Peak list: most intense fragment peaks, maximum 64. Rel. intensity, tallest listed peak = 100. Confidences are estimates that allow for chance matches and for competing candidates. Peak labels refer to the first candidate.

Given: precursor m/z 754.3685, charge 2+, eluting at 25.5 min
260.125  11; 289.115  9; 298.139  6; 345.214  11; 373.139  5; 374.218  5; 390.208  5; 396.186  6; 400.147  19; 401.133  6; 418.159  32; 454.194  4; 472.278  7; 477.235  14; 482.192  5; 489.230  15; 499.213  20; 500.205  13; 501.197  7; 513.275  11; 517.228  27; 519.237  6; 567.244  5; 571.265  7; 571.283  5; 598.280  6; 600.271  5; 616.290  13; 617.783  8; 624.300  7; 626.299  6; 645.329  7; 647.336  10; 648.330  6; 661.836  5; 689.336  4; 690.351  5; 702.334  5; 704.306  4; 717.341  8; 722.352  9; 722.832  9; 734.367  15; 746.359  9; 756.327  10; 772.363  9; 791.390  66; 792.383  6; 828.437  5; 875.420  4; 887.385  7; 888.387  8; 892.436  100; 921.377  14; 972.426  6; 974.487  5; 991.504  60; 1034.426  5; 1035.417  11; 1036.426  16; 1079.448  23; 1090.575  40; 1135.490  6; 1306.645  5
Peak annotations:
289.115,b3
400.147,b4-H2O
401.133,b4-NH3
418.159,b4
477.235,y4
489.230,a5
499.213,b5-H2O
500.205,b5-NH3
517.228,b5
598.280,b6-H2O
616.290,b6
647.336,y6
702.334,y14-NH3^2+
717.341,b7
734.367,y7
791.390,y8
875.420,y9-NH3
892.436,y9
974.487,y10-NH3
991.504,y10
1090.575,y11
1306.645,y13
Peptide matches: {"SNSEVVTGSGLDSQK": "99%"}
Elemental formula: C60H102N18O27; Monoisotopic mass: 1506.7162 Da; Precursor error: +4.2 ppm; Share of listed intensity explained: 61%; Bonds covered: 9 of 14; Protein: Cytoplasmic FMR1-interacting protein 2 (CYFIP2, Q96F07); Position in protein: 367-381; Species: Homo sapiens; Neutral mass: 1506.722 Da; Cleavage: one end was not made by the enzyme; Order not fixed by the main ion series: S1-N2, G10-L11, D12-K15

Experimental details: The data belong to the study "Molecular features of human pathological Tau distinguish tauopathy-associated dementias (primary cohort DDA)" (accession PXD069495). Species: Homo sapiens. Sample details: material: cerebral cortex; clinical group: chronic traumatic encephalopathy; extract: sarkosyl-insoluble fraction. Proteins were cut into peptides with trypsin. Data acquired on timsTOF Pro.